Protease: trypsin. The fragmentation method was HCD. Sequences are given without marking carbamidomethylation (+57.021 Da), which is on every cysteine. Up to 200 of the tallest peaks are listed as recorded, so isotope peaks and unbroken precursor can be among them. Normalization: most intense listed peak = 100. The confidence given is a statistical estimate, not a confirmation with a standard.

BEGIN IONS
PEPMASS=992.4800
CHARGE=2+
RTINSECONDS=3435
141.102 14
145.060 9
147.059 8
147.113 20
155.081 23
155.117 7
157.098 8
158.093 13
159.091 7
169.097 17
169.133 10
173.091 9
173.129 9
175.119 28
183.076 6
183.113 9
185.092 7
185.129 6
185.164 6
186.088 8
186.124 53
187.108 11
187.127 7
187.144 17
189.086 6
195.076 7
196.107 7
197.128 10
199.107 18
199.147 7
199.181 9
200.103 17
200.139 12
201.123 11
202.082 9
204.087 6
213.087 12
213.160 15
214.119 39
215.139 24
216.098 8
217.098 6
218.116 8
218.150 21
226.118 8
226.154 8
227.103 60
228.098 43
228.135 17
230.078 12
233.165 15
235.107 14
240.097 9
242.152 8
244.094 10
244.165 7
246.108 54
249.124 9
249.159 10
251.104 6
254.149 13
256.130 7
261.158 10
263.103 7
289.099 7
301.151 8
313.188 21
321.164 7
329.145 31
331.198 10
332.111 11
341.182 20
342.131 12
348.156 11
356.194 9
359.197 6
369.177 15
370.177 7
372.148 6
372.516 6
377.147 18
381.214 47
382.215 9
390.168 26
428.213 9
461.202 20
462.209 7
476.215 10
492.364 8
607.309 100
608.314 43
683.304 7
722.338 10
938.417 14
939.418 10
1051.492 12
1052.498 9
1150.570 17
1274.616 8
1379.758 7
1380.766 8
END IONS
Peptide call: SGTLFDNVVITDDPEYAK - near certain
Theoretical neutral mass: 1982.9473 Da
Error: -0.9 ppm
Intensity explained: 44%
Bond coverage: 11 of 17
Order not fixed by the main ion series: S1-G2, F5-V8, T11-D12, P14-E15
What each peak is: 145.060 (b2), 147.113 (y1), 200.139 (y2-H2O), 201.123 (y2-NH3), 218.116 (a3), 218.150 (y2), 228.098 (b3-H2O), 246.108 (b3), 313.188 (int(NVV)), 329.145 (int(DNV)), 331.198 (a4), 332.111 (int(TDD)), 341.182 (b4-H2O), 342.131 (int(DPE)), 359.197 (b4), 377.147 (int(FDN)), 381.214 (y3), 382.215 (y3 13C), 390.168 (int(PEY)), 428.213 (int(DNVV)), 461.202 (int(PEYA)), 462.209 (int(PEYA) 13C), 476.215 (int(FDNV)), 607.309 (y5), 608.314 (y5 13C), 722.338 (y6), 938.417 (y8), 939.418 (y8 13C), 1051.492 (y9), 1052.498 (y9 13C), 1150.570 (y10)